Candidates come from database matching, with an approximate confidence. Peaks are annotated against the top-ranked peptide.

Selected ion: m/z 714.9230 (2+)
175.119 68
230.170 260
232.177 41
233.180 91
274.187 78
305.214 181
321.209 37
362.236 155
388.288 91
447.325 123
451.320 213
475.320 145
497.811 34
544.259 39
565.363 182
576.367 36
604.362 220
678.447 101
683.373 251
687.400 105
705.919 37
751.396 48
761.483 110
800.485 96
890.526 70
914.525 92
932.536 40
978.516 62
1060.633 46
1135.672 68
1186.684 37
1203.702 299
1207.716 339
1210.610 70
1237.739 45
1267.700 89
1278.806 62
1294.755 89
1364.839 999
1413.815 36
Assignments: 451.320 y1 +K(tmtpro); 565.363 y2 +N; 678.447 y3 +L; 362.236 b1 +(tmtpro)-G; 475.320 b2 +I; 604.362 b3 +E; 751.396 b4 +M(ox); 978.516 b6 +LN; 761.483 y4-64; 890.526 y5-64; 687.400 b4-64; 800.485 b5-64; 914.525 b6-64; 447.325 a2; 576.367 a3; 705.919 parent-18^2; 305.214 whole tag
Leading candidate: (tmtpro)-GIEM(ox)LNK(tmtpro)
Assignment confidence: secure, 99%
Elemental formula: C50[13C]14H111N11[15N]4O18S
Monoisotopic mass: 1427.8303 Da
Explained intensity: 38%
Source protein: Inter-alpha-trypsin inhibitor heavy chain H3 (Itih3, Q61704)
Protein positions: 369-375
Order not fixed by the main ion series: none

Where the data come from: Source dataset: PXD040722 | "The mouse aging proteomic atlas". Sample from Mus musculus. Digestion enzyme: trypsin. The mass spectrometer used for acquisition was Orbitrap Fusion Lumos.